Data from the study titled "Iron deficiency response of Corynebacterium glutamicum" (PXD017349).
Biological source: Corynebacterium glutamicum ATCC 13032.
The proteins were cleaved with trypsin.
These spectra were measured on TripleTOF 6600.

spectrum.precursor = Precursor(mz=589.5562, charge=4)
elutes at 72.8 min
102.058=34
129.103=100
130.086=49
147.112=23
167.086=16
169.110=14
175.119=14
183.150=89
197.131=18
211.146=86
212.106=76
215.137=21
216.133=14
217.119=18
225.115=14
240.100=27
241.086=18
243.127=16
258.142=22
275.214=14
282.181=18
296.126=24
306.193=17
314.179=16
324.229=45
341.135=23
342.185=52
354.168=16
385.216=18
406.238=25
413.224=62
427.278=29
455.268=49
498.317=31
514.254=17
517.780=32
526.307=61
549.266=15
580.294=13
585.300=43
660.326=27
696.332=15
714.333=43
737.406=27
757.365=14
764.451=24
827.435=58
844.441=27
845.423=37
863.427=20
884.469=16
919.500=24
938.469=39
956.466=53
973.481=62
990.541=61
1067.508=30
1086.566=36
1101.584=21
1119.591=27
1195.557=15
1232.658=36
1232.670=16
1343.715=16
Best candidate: LPIMAPNEQELEALREDMKK (very high, 99%)
Modified residues: none | Elemental formula: C101H171N27O33S2 | Monoisotopic mass: 2354.1974 Da | Precursor mass error: -0.7 ppm | Explained intensity: 45% | Taxon: Corynebacterium glutamicum
Annotated peaks:
y1-H2O 129.103
a2 183.150
b2 211.146
internal PIMA 413.224
b5 526.307
y8 990.541
internal PIM 342.185
b4 455.268
y1-NH3 130.086
b3 324.229
precursor-NH3^4 585.300
a4 427.278
b15-H2O^2 844.441
y9 1119.591
b7 737.406
y7 919.500
y1 147.112
y9-H2O 1101.584
y10 1232.670
y11-H2O 1343.715